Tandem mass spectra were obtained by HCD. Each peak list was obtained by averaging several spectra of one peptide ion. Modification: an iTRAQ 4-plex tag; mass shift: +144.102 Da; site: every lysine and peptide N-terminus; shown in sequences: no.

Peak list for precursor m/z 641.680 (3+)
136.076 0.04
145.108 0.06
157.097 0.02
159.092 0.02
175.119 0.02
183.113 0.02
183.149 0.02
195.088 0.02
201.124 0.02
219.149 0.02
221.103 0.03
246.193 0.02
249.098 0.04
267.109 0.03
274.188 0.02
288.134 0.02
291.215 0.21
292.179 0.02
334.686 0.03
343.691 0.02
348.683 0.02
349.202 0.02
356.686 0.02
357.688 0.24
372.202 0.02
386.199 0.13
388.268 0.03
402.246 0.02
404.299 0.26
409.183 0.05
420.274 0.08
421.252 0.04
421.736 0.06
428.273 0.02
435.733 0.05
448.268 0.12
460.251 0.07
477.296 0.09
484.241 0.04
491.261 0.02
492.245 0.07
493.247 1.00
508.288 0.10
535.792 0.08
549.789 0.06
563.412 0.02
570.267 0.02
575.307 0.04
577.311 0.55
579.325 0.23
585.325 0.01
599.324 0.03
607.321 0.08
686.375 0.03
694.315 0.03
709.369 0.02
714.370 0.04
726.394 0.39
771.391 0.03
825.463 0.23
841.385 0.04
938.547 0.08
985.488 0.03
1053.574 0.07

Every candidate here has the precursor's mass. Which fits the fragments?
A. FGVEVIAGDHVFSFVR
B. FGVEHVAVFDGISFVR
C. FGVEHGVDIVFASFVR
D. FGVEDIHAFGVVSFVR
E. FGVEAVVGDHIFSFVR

Answer C: FGVEHGVDIVFASFVR. Tally of matched b and y ions: 9 for A, 10 for B, 22 for C, 9 for D and 8 for E.

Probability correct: 99%
Fragment assignments: cleaved tag = 145.108; internal GV = 157.097; y1 = 175.119; internal HG = 195.088; internal EH-18 = 249.098; internal EH = 267.109; y2 = 274.188; b1 = 292.179; b5-18^2 = 348.683; b2 = 349.202; b5^2 = 357.688; b6^2 = 386.199; internal HGVD = 409.183; a3 = 420.274; y3 = 421.252; b7^2 = 435.733; b3 = 448.268; b8-18^2 = 484.241; y4-17 = 491.261; b8^2 = 493.247; y4 = 508.288; b9^2 = 549.789; b4 = 577.311; y5 = 579.325; b10^2 = 599.324; a5 = 686.375; y6-17 = 709.369; b5 = 714.370; y6 = 726.394; b6 = 771.391; y7 = 825.463; y8 = 938.547; b8 = 985.488; y9 = 1053.574